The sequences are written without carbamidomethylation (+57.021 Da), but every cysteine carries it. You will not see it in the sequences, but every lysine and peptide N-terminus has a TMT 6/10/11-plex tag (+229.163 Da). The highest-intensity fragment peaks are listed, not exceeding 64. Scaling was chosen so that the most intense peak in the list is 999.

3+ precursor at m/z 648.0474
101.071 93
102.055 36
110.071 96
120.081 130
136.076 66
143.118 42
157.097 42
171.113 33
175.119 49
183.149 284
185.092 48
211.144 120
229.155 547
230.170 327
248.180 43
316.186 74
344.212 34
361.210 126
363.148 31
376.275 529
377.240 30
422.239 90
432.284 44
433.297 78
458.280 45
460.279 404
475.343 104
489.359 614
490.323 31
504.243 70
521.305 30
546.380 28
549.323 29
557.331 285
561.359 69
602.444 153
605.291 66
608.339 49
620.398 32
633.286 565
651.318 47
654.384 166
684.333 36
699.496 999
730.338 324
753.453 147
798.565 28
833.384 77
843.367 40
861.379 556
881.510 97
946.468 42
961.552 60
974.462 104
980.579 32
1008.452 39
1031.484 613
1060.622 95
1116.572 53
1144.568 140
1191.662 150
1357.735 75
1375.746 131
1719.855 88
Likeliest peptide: NCEPMIGLVPILK (firm, 99%)
Modified residues: only the fixed ones; Precursor mass error: +0.3 ppm; Matched intensity: 60%; Organism: Homo sapiens; Neutral mass: 1941.120 Da; Order not fixed by the main ion series: none
Assignments: y1 at 376.275, y2 at 489.359, y3 at 602.444, y4 at 699.496, y5 at 798.565, b1 at 344.212, b2 at 504.243, b3 at 633.286, b4 at 730.338, b5 at 861.379, b6 at 974.462, b7 at 1031.484, b8 at 1144.568, b5-H2O at 843.367, a3 at 605.291, a5 at 833.384, a6 at 946.468, a8 at 1116.572, IG-CO internal at 143.118, IG internal at 171.113, PI-CO internal at 183.149, PI internal at 211.144, imm(E) at 102.055, whole tag at 230.170

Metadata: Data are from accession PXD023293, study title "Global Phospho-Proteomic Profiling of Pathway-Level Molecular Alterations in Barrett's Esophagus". Sample from Homo sapiens. Experimental condition: material: esophageal biopsy; multiplexed: Barrett's esophagus, paired adjacent normal and non-Barrett's control biopsies. The enzyme used for digestion was trypsin. Recorded on Q Exactive HF-X. Peaks come from MaxQuant's processed lists, in which most multiply charged fragments are given as 1+.